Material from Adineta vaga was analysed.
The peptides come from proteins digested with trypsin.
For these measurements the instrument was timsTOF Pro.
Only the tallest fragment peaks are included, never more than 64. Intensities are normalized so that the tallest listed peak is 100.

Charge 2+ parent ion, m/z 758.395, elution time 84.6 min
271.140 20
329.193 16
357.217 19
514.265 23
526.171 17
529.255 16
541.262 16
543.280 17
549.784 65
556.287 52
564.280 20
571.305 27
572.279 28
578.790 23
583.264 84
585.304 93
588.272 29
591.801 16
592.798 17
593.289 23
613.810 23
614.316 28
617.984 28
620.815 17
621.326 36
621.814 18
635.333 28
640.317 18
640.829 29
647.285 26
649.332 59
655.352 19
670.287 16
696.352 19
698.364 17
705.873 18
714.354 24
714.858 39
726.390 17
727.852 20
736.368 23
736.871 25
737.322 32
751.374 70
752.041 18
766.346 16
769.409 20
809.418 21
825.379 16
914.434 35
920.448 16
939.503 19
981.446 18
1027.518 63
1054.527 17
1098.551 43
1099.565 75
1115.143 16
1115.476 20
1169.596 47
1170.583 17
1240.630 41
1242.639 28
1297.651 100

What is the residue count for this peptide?
The peptide is 16 residues long.

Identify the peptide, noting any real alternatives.
GISDVAAHYLAAAGIS (0.99)

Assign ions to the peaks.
{"int. AAAG": 271.140, "b10(2+)": 514.265, "b6": 543.280, "b11(2+)": 549.784, "b12(2+)": 585.304, "b7": 614.316, "b13(2+)": 620.815, "b14-H2O(2+)": 640.317, "b14(2+)": 649.332, "b15(2+)": 705.873, "b8": 751.374, "b9": 914.434, "b10": 1027.518, "b11": 1098.551, "b12": 1169.596, "b13": 1240.630, "b14": 1297.651}

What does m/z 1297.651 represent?
The annotation at m/z 1297.651 is b14, which stands for the first 14 residues (GISDVAAHYLAAAG), charge 1+.